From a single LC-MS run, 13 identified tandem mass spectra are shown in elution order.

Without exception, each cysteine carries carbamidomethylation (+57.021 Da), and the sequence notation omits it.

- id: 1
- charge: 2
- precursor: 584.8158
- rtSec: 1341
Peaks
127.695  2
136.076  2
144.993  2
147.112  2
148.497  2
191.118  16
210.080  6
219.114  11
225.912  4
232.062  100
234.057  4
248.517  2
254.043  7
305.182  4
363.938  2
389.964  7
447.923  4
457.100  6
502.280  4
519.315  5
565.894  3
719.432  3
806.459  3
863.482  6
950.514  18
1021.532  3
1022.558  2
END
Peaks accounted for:
y1: 147.112
y3: 305.182
y5: 519.315
y7: 719.432
y8: 806.459
y9: 863.482
y10: 950.514
b2: 219.114
y5-NH3: 502.280
a2: 191.118
Candidates, best first: {"FASGSSITLSAK": 0.99}

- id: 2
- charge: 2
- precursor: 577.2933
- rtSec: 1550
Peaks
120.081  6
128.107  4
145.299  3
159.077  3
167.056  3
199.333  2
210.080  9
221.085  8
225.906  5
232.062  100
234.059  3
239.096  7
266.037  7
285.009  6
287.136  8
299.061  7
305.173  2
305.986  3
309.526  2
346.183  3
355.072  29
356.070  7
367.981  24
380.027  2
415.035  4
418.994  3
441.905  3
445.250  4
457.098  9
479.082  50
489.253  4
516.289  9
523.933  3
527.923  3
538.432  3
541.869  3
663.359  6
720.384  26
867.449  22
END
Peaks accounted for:
y3: 346.183
y4: 445.250
y5: 516.289
y6: 663.359
y7: 720.384
y8: 867.449
b2: 159.077
b3: 287.136
F immonium: 120.081
Candidates, best first: {"TGQFGFAVNGR": 0.99}

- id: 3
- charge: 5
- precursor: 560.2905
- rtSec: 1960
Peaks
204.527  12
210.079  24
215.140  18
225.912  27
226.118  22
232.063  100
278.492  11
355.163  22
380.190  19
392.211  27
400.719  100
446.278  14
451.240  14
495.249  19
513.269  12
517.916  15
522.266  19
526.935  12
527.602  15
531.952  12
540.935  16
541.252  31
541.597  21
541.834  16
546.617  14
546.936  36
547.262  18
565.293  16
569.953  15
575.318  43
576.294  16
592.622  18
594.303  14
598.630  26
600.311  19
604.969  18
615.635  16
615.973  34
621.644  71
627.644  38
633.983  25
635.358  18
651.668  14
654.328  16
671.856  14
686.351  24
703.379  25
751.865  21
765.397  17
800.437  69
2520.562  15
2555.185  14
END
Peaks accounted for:
y3: 446.278
y4: 575.318
y5: 703.379
y6: 800.437
y6(2+): 400.719
b3: 380.190
b4(2+): 226.118
b5: 522.266
b6: 635.358
b14(3+): 527.602
b15(3+): 546.617
y5-NH3: 686.351
y6-NH3(2+): 392.211
y11-H2O(2+): 600.311
a2: 215.140
internal PQE: 355.163
internal PQEWL: 654.328
Candidates, best first: {"EIHAALPNTHLVM[+15.9949]HGSSSVPQEWLK": 0.90}

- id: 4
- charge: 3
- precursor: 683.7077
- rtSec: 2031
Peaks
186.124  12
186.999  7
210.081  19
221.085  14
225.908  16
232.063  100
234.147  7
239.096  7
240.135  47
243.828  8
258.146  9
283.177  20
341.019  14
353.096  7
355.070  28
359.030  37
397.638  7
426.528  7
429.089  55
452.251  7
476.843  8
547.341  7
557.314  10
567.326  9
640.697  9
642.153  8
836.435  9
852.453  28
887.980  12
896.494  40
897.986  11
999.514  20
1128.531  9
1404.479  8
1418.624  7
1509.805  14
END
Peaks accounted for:
y2: 234.147
y4: 452.251
y5(2+): 283.177
y8: 852.453
y9: 999.514
y14: 1509.805
y17(2+): 896.494
b2: 258.146
y17-NH3(2+): 887.980
b2-H2O: 240.135
Candidates, best first: {"KEPGKPATLQFGTEIFASK": 0.90}

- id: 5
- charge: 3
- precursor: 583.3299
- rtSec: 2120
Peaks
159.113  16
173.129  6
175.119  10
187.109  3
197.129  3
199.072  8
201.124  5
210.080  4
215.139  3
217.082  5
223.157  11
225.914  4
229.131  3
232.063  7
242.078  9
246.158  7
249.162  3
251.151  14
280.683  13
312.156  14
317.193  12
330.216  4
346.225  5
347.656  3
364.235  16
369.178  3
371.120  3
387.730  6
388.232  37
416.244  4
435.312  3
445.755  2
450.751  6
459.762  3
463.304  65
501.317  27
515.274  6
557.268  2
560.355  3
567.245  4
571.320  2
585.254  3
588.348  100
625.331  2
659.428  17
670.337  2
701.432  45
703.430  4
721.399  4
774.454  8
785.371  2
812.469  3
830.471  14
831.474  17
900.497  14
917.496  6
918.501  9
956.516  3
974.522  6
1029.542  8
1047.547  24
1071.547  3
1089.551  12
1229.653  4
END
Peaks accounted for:
y1: 175.119
y2: 246.158
y3: 317.193
y4: 388.232
y5: 501.317
y6: 588.348
y7: 701.432
y8: 830.471
y9: 917.496
y10: 974.522
y11: 1089.551
b2: 251.151
b3: 364.235
b4: 463.304
b5: 560.355
b5(2+): 280.683
b6: 659.428
b6(2+): 330.216
b7: 774.454
b7(2+): 387.730
b8: 831.474
b8(2+): 416.244
b9: 918.501
b9(2+): 459.762
b10: 1047.547
y2-NH3: 229.131
y6-NH3: 571.320
y8-H2O: 812.469
y10-H2O: 956.516
y11-H2O: 1071.547
b3-H2O: 346.225
b9-H2O: 900.497
b9-H2O(2+): 450.751
b10-H2O: 1029.542
b10-H2O(2+): 515.274
b12-H2O: 1229.653
a2: 223.157
a4: 435.312
internal IS-CO: 173.129
internal VP: 197.129
internal SE-H2O: 199.072
internal IS: 201.124
internal SE: 217.082
internal PVD: 312.156
internal PVDG: 369.178
internal PVDGSE: 585.254
Candidates, best first: {"HIIVPVDGSEISLAAAR": 0.99}

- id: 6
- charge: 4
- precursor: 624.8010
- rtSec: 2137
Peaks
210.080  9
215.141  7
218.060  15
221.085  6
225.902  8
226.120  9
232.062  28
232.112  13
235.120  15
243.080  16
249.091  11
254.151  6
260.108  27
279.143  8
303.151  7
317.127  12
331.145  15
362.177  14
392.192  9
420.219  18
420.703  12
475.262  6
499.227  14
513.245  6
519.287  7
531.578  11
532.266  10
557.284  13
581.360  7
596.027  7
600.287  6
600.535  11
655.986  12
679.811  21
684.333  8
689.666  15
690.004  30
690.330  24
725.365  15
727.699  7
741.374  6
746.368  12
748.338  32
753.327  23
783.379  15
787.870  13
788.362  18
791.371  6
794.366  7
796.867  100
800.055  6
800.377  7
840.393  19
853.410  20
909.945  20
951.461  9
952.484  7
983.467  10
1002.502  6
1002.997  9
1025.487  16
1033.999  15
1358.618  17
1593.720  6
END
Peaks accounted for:
y4: 420.219
y5: 557.284
y5(2+): 279.143
y7: 783.379
y7(2+): 392.192
y8: 840.393
y8(2+): 420.703
y10: 1025.487
y10(2+): 513.245
y13: 1358.618
y13(2+): 679.811
y14(2+): 748.338
y14(3+): 499.227
y15(2+): 796.867
y15(3+): 531.578
y16(2+): 853.410
y17(2+): 909.945
y18(2+): 983.467
y18(3+): 655.986
y19(2+): 1033.999
y19(3+): 689.666
y21(3+): 746.368
b2: 260.108
b3: 317.127
b7: 791.371
y15-H2O(2+): 787.870
y15-NH3(2+): 788.362
a2: 232.112
internal LT: 215.141
internal CG: 218.060
internal PH: 235.120
internal TM[+15.9949]: 249.091
internal CGL: 331.145
internal LTM[+15.9949]: 362.177
internal LTM[+15.9949]L: 475.262
y19(3+) M+1: 690.004
Candidates, best first: {"VCGLTM[+15.9949]LLPHGFEGQGPEHSSAR": 0.99}

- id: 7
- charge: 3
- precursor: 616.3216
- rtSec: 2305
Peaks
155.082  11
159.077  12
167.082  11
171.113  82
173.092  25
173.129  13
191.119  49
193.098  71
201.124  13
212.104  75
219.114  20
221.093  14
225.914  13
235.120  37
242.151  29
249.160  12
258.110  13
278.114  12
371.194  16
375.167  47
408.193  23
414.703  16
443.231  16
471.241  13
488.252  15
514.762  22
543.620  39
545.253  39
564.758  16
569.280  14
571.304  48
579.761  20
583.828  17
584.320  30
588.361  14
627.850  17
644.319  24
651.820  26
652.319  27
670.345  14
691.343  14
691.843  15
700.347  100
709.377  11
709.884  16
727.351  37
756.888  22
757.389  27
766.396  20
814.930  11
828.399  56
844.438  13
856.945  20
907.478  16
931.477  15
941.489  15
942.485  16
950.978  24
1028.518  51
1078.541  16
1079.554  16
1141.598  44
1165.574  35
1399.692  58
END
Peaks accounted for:
y4: 569.280
y6: 727.351
y7: 828.399
y7(2+): 414.703
y8: 941.489
y8(2+): 471.241
y9: 1028.518
y9(2+): 514.762
y10: 1141.598
y10(2+): 571.304
y11(2+): 627.850
y12(2+): 709.377
y13(2+): 766.396
y14(2+): 814.930
y14(3+): 543.620
b2: 219.114
y5-H2O: 652.319
y13-H2O(2+): 757.389
a2: 191.119
internal PNY: 375.167
internal PNYI: 488.252
y12(2+) M+1: 709.884
y8 M+1: 942.485
Candidates, best first: {"FAPNYILSLTGTHQER": 0.99}

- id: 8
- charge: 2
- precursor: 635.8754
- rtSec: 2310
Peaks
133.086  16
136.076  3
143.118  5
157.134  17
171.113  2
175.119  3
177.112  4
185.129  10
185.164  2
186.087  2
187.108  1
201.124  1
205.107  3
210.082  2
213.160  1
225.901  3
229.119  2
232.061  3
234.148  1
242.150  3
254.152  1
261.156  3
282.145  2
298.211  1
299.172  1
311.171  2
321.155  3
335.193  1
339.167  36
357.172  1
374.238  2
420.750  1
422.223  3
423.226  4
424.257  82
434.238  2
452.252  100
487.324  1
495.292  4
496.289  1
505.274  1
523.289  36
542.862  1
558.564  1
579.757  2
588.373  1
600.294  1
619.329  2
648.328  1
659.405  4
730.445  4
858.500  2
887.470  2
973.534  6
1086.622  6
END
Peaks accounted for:
y2: 261.156
y3: 374.238
y4: 487.324
y5: 588.373
y6: 659.405
y7: 730.445
y8: 858.500
y9: 973.534
y10: 1086.622
b2: 185.129
b3: 298.211
y8-H2O(2+): 420.750
b5-H2O: 523.289
a2: 157.134
Candidates, best first: {"AILDQAATLLNK": 0.99}

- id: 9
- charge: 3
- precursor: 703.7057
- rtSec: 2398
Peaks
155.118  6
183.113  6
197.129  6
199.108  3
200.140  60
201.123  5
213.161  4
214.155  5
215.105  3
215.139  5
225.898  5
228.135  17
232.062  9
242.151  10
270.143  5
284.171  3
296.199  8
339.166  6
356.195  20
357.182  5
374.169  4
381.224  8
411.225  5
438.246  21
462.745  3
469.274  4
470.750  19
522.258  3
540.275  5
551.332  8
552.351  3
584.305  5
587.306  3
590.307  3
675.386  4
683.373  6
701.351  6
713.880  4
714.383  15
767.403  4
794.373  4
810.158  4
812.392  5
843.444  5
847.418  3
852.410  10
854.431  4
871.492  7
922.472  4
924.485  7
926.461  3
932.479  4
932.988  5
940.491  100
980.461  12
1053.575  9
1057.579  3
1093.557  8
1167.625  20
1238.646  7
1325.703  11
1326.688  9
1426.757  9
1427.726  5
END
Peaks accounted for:
y2: 284.171
y3: 381.224
y4: 438.246
y5: 551.332
y6: 714.383
y7: 843.444
y8: 940.491
y8(2+): 470.750
y9: 1053.575
y10: 1167.625
y11: 1238.646
y12: 1325.703
y13: 1426.757
y13(2+): 713.880
b2: 228.135
b3: 356.195
b4: 469.274
b5: 584.305
b6: 683.373
y8-H2O: 922.472
y15-NH3(2+): 812.392
y17-H2O(2+): 932.479
y17-NH3(2+): 932.988
b3-NH3: 339.166
b7-NH3: 767.403
b8-NH3: 854.431
b9-H2O: 924.485
a2: 200.140
internal VT-H2O: 183.113
internal VT: 201.123
internal LQ-CO: 214.155
internal DV: 215.105
internal LQ: 242.151
internal TSAN: 374.169
Candidates, best first: {"NLQLDVTSANLPEYLGPHK": 0.99}

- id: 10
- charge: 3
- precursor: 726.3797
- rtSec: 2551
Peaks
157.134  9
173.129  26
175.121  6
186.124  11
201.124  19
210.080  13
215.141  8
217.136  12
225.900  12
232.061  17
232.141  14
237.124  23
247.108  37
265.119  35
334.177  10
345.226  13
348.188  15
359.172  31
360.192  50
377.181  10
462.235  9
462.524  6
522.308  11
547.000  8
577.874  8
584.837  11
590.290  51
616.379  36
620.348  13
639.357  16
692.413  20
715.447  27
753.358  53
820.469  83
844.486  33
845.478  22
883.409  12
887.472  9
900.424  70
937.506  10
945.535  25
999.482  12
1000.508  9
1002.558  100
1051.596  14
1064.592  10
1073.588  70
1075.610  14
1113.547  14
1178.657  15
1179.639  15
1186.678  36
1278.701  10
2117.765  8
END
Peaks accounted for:
y4: 348.188
y5: 462.235
y7: 590.290
y8: 753.358
y8(2+): 377.181
y9: 900.424
y10: 999.482
y11: 1113.547
b2: 201.124
b5: 522.308
b7: 692.413
b8: 820.469
b10: 1064.592
b12(2+): 639.357
y2-H2O: 186.124
y9-NH3: 883.409
a2: 173.129
internal PFN: 359.172
Candidates, best first: {"TVALHGLQPFNVFYGANGSGK": 0.99}
Apparently also in the isolation window: YTLAGTEVSALLGR (2+), giving y1 175.121, y2 232.141, b2 265.119, y3 345.226, y6 616.379, y7 715.447, y9 945.535, y10 1002.558, y12 1186.678

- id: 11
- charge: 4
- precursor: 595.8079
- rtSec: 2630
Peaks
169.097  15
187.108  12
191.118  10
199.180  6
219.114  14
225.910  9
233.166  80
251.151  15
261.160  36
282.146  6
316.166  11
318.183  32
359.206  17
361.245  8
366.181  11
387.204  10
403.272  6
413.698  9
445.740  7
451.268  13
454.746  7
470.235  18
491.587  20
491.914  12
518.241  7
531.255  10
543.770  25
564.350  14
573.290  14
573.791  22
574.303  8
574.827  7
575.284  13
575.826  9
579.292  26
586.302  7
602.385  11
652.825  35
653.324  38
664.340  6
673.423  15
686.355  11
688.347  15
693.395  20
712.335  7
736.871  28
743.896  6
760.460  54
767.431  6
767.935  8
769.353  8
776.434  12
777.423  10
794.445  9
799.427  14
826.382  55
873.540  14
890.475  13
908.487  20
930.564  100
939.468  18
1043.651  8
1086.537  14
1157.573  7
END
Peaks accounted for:
y3: 359.206
y5: 575.284
y6: 712.335
y7: 769.353
y8: 826.382
y8(2+): 413.698
y9: 939.468
y9(2+): 470.235
y10: 1086.537
y10(2+): 543.770
y11: 1157.573
y11(2+): 579.292
y12(2+): 652.825
y13(2+): 688.347
y14(2+): 736.871
y14(3+): 491.587
b2: 251.151
b4: 451.268
b5: 564.350
b6: 693.395
b7: 794.445
b8: 908.487
b8(2+): 454.746
b7-H2O: 776.434
b8-H2O: 890.475
b8-H2O(2+): 445.740
internal PA: 169.097
internal AF-CO: 191.118
internal AF: 219.114
internal FL-CO: 233.166
internal FL: 261.160
internal PAF: 316.166
internal FLG: 318.183
internal FAF: 366.181
internal PAFA: 387.204
y12(2+) M+1: 653.324
Candidates, best first: {"LHSLLETNPAFAFLGGHSEPSR": 0.99}

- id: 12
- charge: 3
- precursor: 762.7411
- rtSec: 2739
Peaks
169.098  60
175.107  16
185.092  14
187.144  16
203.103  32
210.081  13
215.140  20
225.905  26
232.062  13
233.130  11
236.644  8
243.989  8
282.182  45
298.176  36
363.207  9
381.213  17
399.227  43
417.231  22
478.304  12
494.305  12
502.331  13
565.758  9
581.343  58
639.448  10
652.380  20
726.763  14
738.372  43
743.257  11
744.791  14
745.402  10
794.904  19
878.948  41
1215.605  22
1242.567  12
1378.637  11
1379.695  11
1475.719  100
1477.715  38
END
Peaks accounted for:
y5: 581.343
y6: 652.380
y11: 1215.605
y13: 1475.719
y13(2+): 738.372
y14(2+): 794.904
y16(2+): 878.948
b2: 203.103
b4: 417.231
b2-H2O: 185.092
b3-H2O: 298.176
b4-H2O: 399.227
a2: 175.107
internal PA: 169.098
internal TI-CO: 187.144
internal TI: 215.140
internal LPA: 282.182
Candidates, best first: {"TTITLPALPYGYDDLAPHISK": 0.90}

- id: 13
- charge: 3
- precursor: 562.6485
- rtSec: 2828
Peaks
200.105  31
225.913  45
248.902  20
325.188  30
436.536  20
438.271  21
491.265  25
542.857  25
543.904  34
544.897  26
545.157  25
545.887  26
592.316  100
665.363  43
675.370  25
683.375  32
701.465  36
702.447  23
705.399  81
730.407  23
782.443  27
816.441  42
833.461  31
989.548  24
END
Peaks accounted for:
y4: 491.265
y5: 592.316
y6: 705.399
y7: 833.461
b3: 325.188
b4: 438.271
b7: 683.375
b8: 782.443
b7-H2O: 665.363
internal AQ: 200.105
Candidates, best first: {"LPNISASVAQLTACIK": 0.99}

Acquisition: Digested with trypsin. The peptide ions were fragmented by HCD; the mass spectrometer was Q Exactive HF.